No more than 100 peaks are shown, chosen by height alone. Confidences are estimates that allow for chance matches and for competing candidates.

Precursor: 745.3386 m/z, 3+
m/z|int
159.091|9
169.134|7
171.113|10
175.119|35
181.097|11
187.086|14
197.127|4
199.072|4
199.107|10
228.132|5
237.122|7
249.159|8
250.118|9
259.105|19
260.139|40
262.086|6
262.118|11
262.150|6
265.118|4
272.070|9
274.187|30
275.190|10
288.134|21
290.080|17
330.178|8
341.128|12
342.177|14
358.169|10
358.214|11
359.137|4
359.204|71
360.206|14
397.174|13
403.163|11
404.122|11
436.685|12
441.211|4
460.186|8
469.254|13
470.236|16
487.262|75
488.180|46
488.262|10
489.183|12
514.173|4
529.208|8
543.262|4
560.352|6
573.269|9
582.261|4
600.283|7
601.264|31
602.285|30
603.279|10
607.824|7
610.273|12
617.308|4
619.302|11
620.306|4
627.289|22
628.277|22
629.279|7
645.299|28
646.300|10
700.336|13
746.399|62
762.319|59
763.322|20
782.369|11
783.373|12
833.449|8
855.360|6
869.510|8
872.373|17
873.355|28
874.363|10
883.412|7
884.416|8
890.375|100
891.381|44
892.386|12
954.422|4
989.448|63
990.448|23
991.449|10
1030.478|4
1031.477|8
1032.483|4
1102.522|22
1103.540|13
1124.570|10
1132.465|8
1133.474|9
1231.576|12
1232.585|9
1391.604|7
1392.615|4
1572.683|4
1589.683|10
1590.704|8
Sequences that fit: {"TWSGNVPTC[Carbamidomethyl]ELVQC[Carbamidomethyl]DQPSR": "almost certain"}
Modified residues: carbamidomethylation on C9 and carbamidomethylation on C14
Mass error: +2.1 ppm
Matched intensity: 75%
Backbone bonds with an ion: 13 of 18
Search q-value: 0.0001
Protein's organism: Dreissena polymorpha
Residues whose order the peaks leave open: T1-W2, S3-V6, P7-T8
Assignments: imm(W) = 159.091 | int(VP-CO) = 169.134 | int(PT-CO) = 171.113 | y1 = 175.119 | int(PT-H2O) = 181.097 | int(VP) = 197.127 | int(PT) = 199.107 | int(VQ) = 228.132 | int(SGN) = 259.105 | a2 = 260.139 | int(TC[Carbamidomethyl]) = 262.086 | y2 = 262.150 | int(C[Carbamidomethyl]E-H2O) = 272.070 | b2 = 288.134 | int(C[Carbamidomethyl]E) = 290.080 | int(PTC[Carbamidomethyl]-H2O) = 341.128 | y3-NH3 = 342.177 | int(SGNV) = 358.169 | int(PTC[Carbamidomethyl]) = 359.137 | y3 = 359.204 | y3 M+1 = 360.206 | int(C[Carbamidomethyl]EL) = 403.163 | int(QC[Carbamidomethyl]D) = 404.122 | y7-H2O++ = 436.685 | y4-H2O = 469.254 | y4-NH3 = 470.236 | y4 = 487.262 | int(PTC[Carbamidomethyl]E) = 488.180 | y4 M+1 = 488.262 | int(PTC[Carbamidomethyl]E) M+1 = 489.183 | b5-NH3 = 529.208 | y9-NH3++ = 543.262 | int(PTC[Carbamidomethyl]EL) = 601.264 | y5 = 602.285 | a6 = 617.308 | b6-H2O = 627.289 | b6-NH3 = 628.277 | b6-NH3 M+1 = 629.279 | b6 = 645.299 | b6 M+1 = 646.300 | int(PTC[Carbamidomethyl]ELV) = 700.336 | y6 = 762.319 | y6 M+1 = 763.322 | y7-H2O = 872.373 | y7-NH3 = 873.355 | y7-NH3 M+1 = 874.363 | y7 = 890.375 | y7 M+1 = 891.381 | y7 M+2 = 892.386 | y8 = 989.448 | y8 M+1 = 990.448 | y8 M+2 = 991.449 | y9 = 1102.522 | b10 = 1132.465 | b10 M+1 = 1133.474 | y10 = 1231.576 | y10 M+1 = 1232.585 | y11 = 1391.604 | y11 M+1 = 1392.615 | y13-NH3 = 1572.683 | y13 = 1589.683
Looks chimeric with: FNYKPGTTYEFTYETDVR, 3+, precursor 744.35. Ions: b2 = 262.118 | y2 = 274.187 | y5 = 619.302 | y6 = 782.369 | y7 = 883.412 | y8 = 1030.478

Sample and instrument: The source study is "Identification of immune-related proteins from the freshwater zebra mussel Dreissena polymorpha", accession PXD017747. The sample material stems from Dreissena polymorpha. Digestion protease: trypsin. Source instrument: Q Exactive HF.